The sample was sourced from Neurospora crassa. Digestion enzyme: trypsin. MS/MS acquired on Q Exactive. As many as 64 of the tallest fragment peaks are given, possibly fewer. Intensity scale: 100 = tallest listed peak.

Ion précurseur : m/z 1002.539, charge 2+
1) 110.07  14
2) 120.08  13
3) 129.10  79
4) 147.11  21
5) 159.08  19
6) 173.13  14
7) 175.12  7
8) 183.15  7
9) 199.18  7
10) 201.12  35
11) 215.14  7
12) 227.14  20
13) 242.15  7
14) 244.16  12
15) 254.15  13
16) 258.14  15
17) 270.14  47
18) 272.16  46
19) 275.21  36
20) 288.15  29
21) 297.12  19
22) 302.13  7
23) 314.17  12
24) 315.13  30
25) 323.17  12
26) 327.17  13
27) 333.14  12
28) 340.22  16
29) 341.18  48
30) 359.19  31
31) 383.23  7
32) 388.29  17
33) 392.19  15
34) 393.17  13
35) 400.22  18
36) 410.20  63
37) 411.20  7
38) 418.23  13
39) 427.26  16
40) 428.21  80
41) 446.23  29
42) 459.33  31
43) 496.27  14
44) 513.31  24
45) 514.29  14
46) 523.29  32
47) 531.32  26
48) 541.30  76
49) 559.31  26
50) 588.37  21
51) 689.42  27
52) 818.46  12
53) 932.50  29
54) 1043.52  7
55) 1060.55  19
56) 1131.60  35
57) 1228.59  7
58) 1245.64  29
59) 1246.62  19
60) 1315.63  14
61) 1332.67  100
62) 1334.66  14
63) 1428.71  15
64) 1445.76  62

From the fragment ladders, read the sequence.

The precursor appears at m/z 1002.539 with charge 2+; its neutral mass is 2003.063 Da.

Here is the y series, read from the C-terminus and starting from water plus a proton (19.018):
y1 147.11: +128.09 = K
y2 275.21: +128.10 = K
y3 388.29: +113.08 = L/I
y4 459.33: +71.04 = A
y5 588.37: +129.04 = E
y6 689.42: +101.05 = T
y7 818.46: +129.04 = E
y8 932.50: +114.04 = N
y9 1060.55: +128.05 = Q
y10 1131.60: +71.05 = A
y11 1245.64: +114.04 = N
y12 1332.67: +87.03 = S
y13 1445.76: +113.09 = L/I
Whole peptide (MH+) minus the last y ion: 558.31 = a gap of unknown composition

b series (read from the N-terminus; start 1.007, a proton):
b2 159.08: +158.07 = a gap that could be A + S, or G + T
b3 272.16: +113.08 = L/I
b4 359.19: +87.03 = S
b5 446.23: +87.04 = S
b6 559.31: +113.08 = L/I

These singly charged ions give only part of the sequence: [158.07]LSSLLSNAQNETEALKK. Read L as L or I.

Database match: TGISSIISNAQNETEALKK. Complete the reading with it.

158.07: TG, 158.069 by calculation
Calculated mass 2003.053 Da; observed 2003.063 Da.

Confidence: very high, 99%
Annotated peaks: 129.10 y1-18, 147.11 y1, 159.08 b2, 173.13 IS-28 internal, 201.12 IS internal, 244.16 a3, 254.15 b3-18, 258.14 GIS internal, 270.14 ISS-18 internal, 272.16 b3, 275.21 y2, 288.15 ISS internal, 302.13 TEA internal, 314.17 EAL internal, 341.18 b4-18, 359.19 b4, 388.29 y3, 418.23 a5, 428.21 b5-18, 446.23 b5, 459.33 y4, 531.32 a6, 541.30 b6-18, 559.31 b6, 588.37 y5, 689.42 y6, 818.46 y7, 932.50 y8, 1043.52 y9-17, 1060.55 y9, 1131.60 y10, 1245.64 y11, 1315.63 b13, 1332.67 y12, 1428.71 y13-17, 1445.76 y13